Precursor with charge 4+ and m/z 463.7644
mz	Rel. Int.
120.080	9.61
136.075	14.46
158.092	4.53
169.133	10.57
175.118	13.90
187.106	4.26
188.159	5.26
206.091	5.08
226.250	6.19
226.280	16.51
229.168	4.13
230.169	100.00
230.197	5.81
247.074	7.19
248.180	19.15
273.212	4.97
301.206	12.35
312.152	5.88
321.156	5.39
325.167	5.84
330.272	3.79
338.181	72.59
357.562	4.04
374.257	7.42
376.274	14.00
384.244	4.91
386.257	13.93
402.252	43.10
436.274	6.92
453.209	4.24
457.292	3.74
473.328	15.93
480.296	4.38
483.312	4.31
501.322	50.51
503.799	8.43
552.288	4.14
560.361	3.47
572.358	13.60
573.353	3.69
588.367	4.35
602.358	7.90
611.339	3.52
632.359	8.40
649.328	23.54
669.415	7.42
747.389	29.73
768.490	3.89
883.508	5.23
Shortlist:
1) [TMT6plex]-ATVMDVK[TMT6plex]PVDYR 0.99
Modified residues: a TMT 6/10/11-plex tag on the N-terminus and a TMT 6/10/11-plex tag on K7 | Chemical formula: C77[13C]8H140N18[15N]2O23S | Calculated monoisotopic mass: 1851.0330 Da | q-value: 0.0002 | From protein: Replication protein A 70 kDa DNA-binding subunit (RPA1, P27694) | Residues: 589-600 | Observed mass: 1851.028 Da
Assignments:
230.169  cleaved tag
338.181  y2
501.322  b3
402.252  b2
747.389  b5
649.328  y5
473.328  a3
136.075  imm. Y
175.118  y1
572.358  int. DVK[TMT6plex]
301.206  b1
503.799  y6^2+
632.359  b4
602.358  b7^2+
374.257  a2
669.415  int. DVK[TMT6plex]P
247.074  int. MD
312.152  int. PVD
325.167  y5^2+
321.156  y2-17
273.212  a1
384.244  b2-18
158.092  y1-17
483.312  b3-18
453.209  y3

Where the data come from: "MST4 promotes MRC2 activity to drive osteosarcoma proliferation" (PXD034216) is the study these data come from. The origin of the sample is Homo sapiens. Cell pellets lysed in SDT buffer, FASP trypsin digestion, TMT 6-plex labelling, high-pH reverse-phase fractionation, nanoLC C18 separation, Orbitrap data-dependent top10 HCD acquisition in positive mode. The sample: strain: SaOS-2; material: osteosarcoma cells; tmt mix: MST4 overexpression and empty vector control, three replicates each. Digestion was done with trypsin. Which instrument and fragmentation? Orbitrap Fusion and HCD.